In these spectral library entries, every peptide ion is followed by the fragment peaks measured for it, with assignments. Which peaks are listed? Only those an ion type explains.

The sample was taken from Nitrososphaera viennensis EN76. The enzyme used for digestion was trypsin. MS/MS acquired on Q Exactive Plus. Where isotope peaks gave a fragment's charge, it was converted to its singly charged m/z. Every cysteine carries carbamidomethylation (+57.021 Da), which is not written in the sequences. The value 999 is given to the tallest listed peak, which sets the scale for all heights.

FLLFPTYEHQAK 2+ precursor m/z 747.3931
-----
120.081, 325 (immonium F)
129.102, 34 (y1-H2O)
136.076, 72 (immonium Y)
147.113, 32 (y1)
199.181, 34 (int. LL-CO)
227.175, 51 (int. LL)
233.165, 548 (a2)
261.160, 999 (b2)
266.125, 23 (int. HQ)
346.210, 14 (y3)
374.244, 330 (b3)
483.266, 119 (y4)
491.213, 16 (int. PTYE)
560.773, 27 (y9²⁺)
612.313, 27 (y5)
628.275, 47 (int. PTYEH)
756.331, 68 (int. PTYEHQ)
775.369, 55 (y6)
876.418, 68 (y7)
955.462, 33 (y8-H2O)
973.473, 884 (y8)
1120.541, 195 (y9)
1233.629, 112 (y10)
-----
Chance of being right: 0.99

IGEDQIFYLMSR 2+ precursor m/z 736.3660
-----
102.055, 279 (immonium E)
136.076, 164 (immonium Y)
171.113, 382 (b2)
175.118, 107 (y1)
262.152, 126 (y2)
357.175, 64 (int. DQI)
393.192, 81 (y3)
415.183, 81 (b4)
506.277, 152 (y4)
543.235, 95 (b5)
669.334, 435 (y5)
816.406, 999 (y6)
929.488, 634 (y7)
1057.547, 151 (y8)
1172.581, 140 (y9)
1358.634, 175 (y11)
-----
Chance of being right: 0.99

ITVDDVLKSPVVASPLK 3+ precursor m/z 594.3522
-----
129.102, 677 (y1-H2O)
130.086, 90 (y1-NH3)
147.113, 211 (y1)
171.112, 43 (int. VA)
173.128, 325 (int. TV-CO)
183.149, 101 (int. PL-CO)
187.108, 40 (int. VD-CO)
187.144, 986 (a2)
197.129, 295 (b2-H2O)
201.123, 140 (int. TV)
211.144, 44 (int. PL)
215.103, 109 (int. VD)
215.139, 680 (b2)
242.186, 156 (y2-H2O)
296.195, 154 (b3-H2O)
316.149, 35 (int. TVD)
330.129, 651 (int. VDD)
357.250, 639 (y3)
426.273, 37 (y4-H2O)
429.196, 170 (int. VDDV)
431.178, 207 (int. TVDD)
443.215, 185 (int. DDVL)
444.280, 319 (y4)
454.268, 50 (int. PVVAS)
513.320, 45 (y10²⁺)
515.317, 249 (y5)
569.865, 37 (y11²⁺)
614.389, 418 (y6)
625.323, 38 (b6-H2O)
643.331, 67 (b6)
676.915, 75 (y13²⁺)
713.452, 63 (y7)
810.509, 747 (y8)
879.524, 41 (y9-H2O)
897.541, 999 (y9)
1025.633, 421 (y10)
1138.717, 404 (y11)
1467.850, 308 (y14)
1566.910, 502 (y15)
1667.958, 680 (y16)
-----
Chance of being right: 0.99